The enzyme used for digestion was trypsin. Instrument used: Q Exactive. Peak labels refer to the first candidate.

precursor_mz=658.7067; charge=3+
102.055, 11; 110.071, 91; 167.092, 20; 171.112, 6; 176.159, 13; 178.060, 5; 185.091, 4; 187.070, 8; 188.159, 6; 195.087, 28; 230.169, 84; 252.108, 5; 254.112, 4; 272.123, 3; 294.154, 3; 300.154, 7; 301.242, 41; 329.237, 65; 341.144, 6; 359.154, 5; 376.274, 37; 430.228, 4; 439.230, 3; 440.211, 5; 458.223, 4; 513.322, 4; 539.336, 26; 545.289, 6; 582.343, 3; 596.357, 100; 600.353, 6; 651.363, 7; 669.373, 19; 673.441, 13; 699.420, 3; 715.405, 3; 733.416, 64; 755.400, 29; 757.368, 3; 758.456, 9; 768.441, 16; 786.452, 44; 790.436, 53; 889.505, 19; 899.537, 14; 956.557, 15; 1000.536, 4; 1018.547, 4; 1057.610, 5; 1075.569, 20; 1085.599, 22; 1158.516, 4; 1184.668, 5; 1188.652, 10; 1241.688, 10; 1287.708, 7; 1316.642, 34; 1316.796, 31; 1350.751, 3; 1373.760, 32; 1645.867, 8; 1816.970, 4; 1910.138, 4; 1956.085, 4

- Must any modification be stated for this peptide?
  Yes, the peptide carries a TMT 6/10/11-plex tag on the N-terminus and a TMT 6/10/11-plex tag on K15.

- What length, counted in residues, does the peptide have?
  15 amino acid residues.

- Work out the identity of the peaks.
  {"y1": 376.274, "y2": 539.336, "y3": 596.357, "y4": 733.416, "y5": 790.436, "y6": 889.505, "y7": 1018.547, "y8": 1075.569, "y9": 1188.652, "y10": 1287.708, "y14": 1645.867, "b1": 329.237, "b3": 513.322, "b4": 600.353, "b6": 786.452, "b7": 899.537, "b8": 956.557, "b9": 1085.599, "b10": 1184.668, "b11": 1241.688, "y4-H2O": 715.405, "y7-H2O": 1000.536, "b4-H2O": 582.343, "b5-H2O": 669.373, "b6-H2O": 768.441, "a1": 301.242, "a6": 758.456, "a9": 1057.610, "internal-GH-CO": 167.092, "internal-LG": 171.112, "internal-PS": 185.091, "internal-GE": 187.070, "internal-GH": 195.087, "internal-GHG": 252.108, "internal-PSS-H2O": 254.112, "internal-PSS": 272.123, "internal-VGH": 294.154, "internal-LGE": 300.154, "internal-PSSS": 359.154, "internal-PSSSV": 458.223, "E immonium": 102.055, "H immonium": 110.071, "tag ion": 230.169}

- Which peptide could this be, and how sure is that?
  (tmt)-VPSSSVLGEVGHGYK(tmt)
Posterior probability: 99%
Not ruled out: n/a

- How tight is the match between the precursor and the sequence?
  The m/z calculates to 658.7069, so the error is -0.3 ppm.

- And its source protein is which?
  Short/branched chain specific acyl-CoA dehydrogenase, mitochondrial (NEMVEDRAFT_v1g118418, A7SHB8), residues 222 to 236.

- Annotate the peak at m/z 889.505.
  That's y6 at m/z 889.505, in other words the last 6 residues (VGHGYK), charge 1+.